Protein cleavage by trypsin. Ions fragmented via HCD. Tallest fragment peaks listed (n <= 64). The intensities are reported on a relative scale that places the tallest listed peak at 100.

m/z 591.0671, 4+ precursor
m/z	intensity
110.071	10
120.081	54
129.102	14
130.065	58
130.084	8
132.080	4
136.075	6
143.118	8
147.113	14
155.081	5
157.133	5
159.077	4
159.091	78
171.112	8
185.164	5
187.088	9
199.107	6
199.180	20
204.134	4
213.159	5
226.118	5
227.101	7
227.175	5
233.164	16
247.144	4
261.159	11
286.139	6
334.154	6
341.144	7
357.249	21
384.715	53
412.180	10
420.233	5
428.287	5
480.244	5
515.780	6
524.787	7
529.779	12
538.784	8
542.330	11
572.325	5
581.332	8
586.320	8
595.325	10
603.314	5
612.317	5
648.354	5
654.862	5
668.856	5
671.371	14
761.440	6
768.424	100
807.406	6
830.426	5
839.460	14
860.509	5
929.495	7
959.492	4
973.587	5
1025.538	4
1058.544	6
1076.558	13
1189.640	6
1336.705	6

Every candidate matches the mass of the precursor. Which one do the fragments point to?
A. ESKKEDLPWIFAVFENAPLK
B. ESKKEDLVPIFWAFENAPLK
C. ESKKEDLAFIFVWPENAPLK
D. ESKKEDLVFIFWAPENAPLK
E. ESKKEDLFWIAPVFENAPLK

D, namely ESKKEDLVFIFWAPENAPLK. Matched b and y ion counts: 6 for A, 7 for B, 8 for C, 18 for D and 6 for E.

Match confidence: 0.99
Peak identities: {"F immonium": 120.081, "y1-H2O": 129.102, "y1-NH3": 130.084, "y1": 147.113, "W immonium": 159.091, "internal LV-CO": 185.164, "internal PE-CO": 199.107, "internal LV": 213.159, "internal PE": 227.101, "internal FI-CO": 233.164, "internal VF": 247.144, "internal FI": 261.159, "internal FW": 334.154, "internal PEN": 341.144, "y3": 357.249, "y7++": 384.715, "internal APEN": 412.180, "y8++": 420.233, "y4": 428.287, "b9-H2O++": 529.779, "b9++": 538.784, "y5": 542.330, "b10-H2O++": 586.320, "b10++": 595.325, "b11++": 668.856, "y6": 671.371, "y7": 768.424, "b7": 830.426, "y8": 839.460, "b8": 929.495, "y9": 1025.538, "b9-H2O": 1058.544, "b9": 1076.558, "b10": 1189.640, "b11": 1336.705}